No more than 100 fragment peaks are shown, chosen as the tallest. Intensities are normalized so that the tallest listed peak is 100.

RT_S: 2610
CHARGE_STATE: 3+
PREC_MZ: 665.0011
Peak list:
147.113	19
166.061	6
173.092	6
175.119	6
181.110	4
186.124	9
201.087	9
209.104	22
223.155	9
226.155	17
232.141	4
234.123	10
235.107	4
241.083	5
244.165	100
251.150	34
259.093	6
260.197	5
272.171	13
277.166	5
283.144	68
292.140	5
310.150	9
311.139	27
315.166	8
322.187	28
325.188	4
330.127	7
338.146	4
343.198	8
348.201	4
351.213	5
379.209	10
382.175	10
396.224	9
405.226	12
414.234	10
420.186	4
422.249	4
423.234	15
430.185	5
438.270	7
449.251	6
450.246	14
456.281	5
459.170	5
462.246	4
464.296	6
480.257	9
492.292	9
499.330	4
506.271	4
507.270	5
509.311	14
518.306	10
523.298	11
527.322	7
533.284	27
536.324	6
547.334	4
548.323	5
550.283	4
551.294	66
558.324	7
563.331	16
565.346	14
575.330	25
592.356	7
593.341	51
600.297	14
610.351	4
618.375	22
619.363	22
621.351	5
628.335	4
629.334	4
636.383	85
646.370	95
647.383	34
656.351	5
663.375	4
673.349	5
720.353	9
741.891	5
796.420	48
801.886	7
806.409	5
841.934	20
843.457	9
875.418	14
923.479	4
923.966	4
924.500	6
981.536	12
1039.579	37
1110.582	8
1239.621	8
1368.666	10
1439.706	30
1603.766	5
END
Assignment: FYAEEEGKPVGIDKADPK [very high, 99%]
Mods: none
Formula: C90H137N21O30
Monoisotopic mass: 1991.9840 Da
Explained intensity: 28%
Bonds covered: 9 of 17
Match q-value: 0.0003
Protein match: Phosphoglycerate kinase (pgk, D8DY78)
Observed mass: 1991.981 Da
Annotation: y_2 = 244.165, a_2 = 283.144, y_10 = 1039.579, b_2 = 311.139, y_11-H2O^2 = 575.330, y_16^2 = 841.934, y_1 = 147.113, y_2-H2O = 226.155, b_16^2 = 875.418, internal GIDK = 414.234, b_3 = 382.175, y_8 = 843.457, internal EGK = 315.166, y_5 = 558.324, internal AEE = 330.127, y_6 = 673.349, y_15^2 = 806.409, internal AEEE = 459.170, y_14^2 = 741.891, internal PVGIDK = 610.351

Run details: Organism: Segatella baroniae B14. The sample: strain: B14; material: cells; medium: M2-B. The digest was prepared with trypsin. Fragmentation was carried out by HCD, with Q Exactive HF as the instrument.